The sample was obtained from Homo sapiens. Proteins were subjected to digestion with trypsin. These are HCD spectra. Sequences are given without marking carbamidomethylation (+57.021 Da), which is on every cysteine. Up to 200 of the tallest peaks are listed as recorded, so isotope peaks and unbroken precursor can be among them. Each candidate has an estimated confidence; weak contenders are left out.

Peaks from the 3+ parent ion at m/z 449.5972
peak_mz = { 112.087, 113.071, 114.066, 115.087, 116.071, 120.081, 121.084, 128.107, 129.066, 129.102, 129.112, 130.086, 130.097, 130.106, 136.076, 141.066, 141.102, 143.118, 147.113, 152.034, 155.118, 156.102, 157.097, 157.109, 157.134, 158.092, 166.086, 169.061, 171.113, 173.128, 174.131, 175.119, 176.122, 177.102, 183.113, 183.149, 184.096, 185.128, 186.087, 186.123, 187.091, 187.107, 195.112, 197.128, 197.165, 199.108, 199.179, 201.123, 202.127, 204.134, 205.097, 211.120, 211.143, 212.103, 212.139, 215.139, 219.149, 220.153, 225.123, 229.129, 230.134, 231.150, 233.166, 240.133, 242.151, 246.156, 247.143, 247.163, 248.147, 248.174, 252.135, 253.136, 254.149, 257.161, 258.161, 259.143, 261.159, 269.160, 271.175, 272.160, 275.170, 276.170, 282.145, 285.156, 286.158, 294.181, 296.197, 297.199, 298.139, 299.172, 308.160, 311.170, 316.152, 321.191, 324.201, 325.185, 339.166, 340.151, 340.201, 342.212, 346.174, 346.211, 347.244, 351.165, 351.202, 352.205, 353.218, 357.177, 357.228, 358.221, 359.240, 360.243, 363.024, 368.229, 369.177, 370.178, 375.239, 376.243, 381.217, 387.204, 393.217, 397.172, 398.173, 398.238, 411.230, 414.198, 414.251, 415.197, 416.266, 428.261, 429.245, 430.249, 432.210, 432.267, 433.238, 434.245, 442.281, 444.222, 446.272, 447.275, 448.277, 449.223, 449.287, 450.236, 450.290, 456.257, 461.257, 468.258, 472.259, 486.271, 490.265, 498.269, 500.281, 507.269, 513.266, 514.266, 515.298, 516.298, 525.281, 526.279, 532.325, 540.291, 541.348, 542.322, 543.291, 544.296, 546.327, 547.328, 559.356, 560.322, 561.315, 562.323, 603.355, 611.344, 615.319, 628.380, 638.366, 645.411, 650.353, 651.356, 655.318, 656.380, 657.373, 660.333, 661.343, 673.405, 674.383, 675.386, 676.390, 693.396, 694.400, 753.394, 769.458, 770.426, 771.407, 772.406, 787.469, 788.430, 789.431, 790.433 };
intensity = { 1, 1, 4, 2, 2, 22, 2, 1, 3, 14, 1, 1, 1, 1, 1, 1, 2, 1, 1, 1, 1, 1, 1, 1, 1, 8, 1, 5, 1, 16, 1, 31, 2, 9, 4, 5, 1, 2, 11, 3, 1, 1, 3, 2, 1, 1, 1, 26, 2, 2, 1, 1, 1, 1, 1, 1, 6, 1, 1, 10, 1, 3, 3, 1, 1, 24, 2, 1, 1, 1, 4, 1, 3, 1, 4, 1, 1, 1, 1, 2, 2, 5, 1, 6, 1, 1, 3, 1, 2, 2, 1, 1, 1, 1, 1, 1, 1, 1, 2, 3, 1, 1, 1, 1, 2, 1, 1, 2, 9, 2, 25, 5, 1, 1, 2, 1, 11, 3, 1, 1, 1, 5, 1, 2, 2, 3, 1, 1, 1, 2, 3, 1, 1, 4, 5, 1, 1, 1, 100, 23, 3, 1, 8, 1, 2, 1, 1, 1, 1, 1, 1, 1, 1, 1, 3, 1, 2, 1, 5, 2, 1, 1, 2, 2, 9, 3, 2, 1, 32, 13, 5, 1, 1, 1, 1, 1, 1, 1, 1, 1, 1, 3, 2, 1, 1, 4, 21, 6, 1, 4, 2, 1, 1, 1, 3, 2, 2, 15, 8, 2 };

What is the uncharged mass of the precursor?
1345.770 Da, from (m/z − 1.00728) × 3.

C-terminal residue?
The residue is arginine (R).

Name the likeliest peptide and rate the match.
1. KFVGQLDISIAR | 0.99

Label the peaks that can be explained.
immonium R-NH3: 112.087
immonium F: 120.081
immonium F 13C: 121.084
int. VG-CO: 129.102
immonium R: 129.112
int. VG: 157.097
y1-H2O: 157.109
int. IA-CO: 157.134
y1-NH3: 158.092
int. IS-CO: 173.128
int. IS-CO 13C: 174.131
y1: 175.119
y1 13C: 176.122
int. IS-H2O: 183.113
int. IA: 185.128
int. GQ: 186.087
int. GQ 13C: 187.091
int. IS: 201.123
int. IS 13C: 202.127
int. FV-CO: 219.149
int. FV-CO 13C: 220.153
y2-NH3: 229.129
y2-NH3 13C: 230.134
int. QL: 242.151
y2: 246.156
int. FV: 247.143
int. FV 13C: 248.147
a2: 248.174
int. SIA-H2O: 254.149
b2-H2O: 258.161
b2-NH3: 259.143
y5-H2O++: 271.175
int. SIA: 272.160
b2: 276.170
int. VGQ: 285.156
int. VGQ 13C: 286.158
int. DIS-H2O: 298.139
int. GQL: 299.172
int. DIS: 316.152
y3-NH3: 342.212
a3: 347.244
int. QLD: 357.177
b3-H2O: 357.228
y3: 359.240
y3 13C: 360.243
b3: 375.239
b3 13C: 376.243
int. VGQL: 398.238
int. GQLD: 414.198
b4-H2O: 414.251
int. GQLD 13C: 415.197
y4-H2O: 428.261
y4-NH3: 429.245
y4-NH3 13C: 430.249
y4: 446.272
y4 13C: 447.275
y4 13C2: 448.277
a5: 532.325
y5-H2O: 541.348
b5-NH3: 543.291
b5-NH3 13C: 544.296
y5: 559.356
b5: 560.322
a6: 645.411
b6-NH3: 656.380
b6: 673.405
y6: 674.383
y6 13C: 675.386
y6 13C2: 676.390
y7-H2O: 769.458
b7-H2O: 770.426
b7-NH3: 771.407
b7-NH3 13C: 772.406
y7: 787.469
b7: 788.430
b7 13C: 789.431
b7 13C2: 790.433

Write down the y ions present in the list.
y1, y2, y3, y4, y5, y6 and y7.

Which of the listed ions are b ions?
b2, b3, b5, b6 and b7.